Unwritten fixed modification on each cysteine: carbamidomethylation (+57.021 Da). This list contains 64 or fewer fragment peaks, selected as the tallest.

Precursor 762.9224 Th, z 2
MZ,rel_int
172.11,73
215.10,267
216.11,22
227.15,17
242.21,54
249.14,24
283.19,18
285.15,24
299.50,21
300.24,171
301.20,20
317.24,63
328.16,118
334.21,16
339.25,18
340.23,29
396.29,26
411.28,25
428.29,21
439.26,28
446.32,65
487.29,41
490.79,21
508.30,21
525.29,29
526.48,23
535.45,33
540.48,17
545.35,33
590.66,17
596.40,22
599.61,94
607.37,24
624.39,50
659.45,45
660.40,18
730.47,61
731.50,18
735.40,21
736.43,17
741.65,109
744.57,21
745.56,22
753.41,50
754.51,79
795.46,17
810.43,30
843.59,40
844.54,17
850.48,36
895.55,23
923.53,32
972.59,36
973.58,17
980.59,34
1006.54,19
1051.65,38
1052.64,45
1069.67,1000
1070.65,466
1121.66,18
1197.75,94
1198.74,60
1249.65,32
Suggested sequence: [Carbamyl]-GNLKPEIANVEGLK
Confidence: 85%
Mods: carbamylation on the N-terminus
Elemental formula: C66H113N19O22
Calculated monoisotopic mass: 1523.8308 Da
Matched intensity: 71%
Bonds covered: 10 of 13
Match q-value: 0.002
What each peak is: b_2 = 215.10 | y_2-H2O = 242.21 | a_3 = 300.24 | y_3 = 317.24 | b_3 = 328.16 | b_4-NH3 = 439.26 | y_4 = 446.32 | a_5 = 525.29 | y_5 = 545.35 | y_11 2+ = 599.61 | y_6 = 659.45 | y_6 isotope = 660.40 | y_7 = 730.47 | y_7 isotope = 731.50 | b_7 = 795.46 | y_8 = 843.59 | y_8 isotope = 844.54 | y_9 = 972.59 | y_9 isotope = 973.58 | b_9 = 980.59 | y_10-NH3 = 1052.64 | y_10 = 1069.67 | y_10 isotope = 1070.65 | y_11 = 1197.75 | y_11 isotope = 1198.74

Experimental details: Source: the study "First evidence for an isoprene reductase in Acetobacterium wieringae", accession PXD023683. Recorded for this sample: organism: enrichment culture (Acetobacterium wieringae and Comamonas sp.); material: cells; medium: H2/bicarbonate minimal medium; treatment: isoprene; time: 10 days. Digested with trypsin. Recorded with HCD fragmentation (instrument: Orbitrap Fusion Lumos). Expect fragment mass errors of up to 0.5 m/z.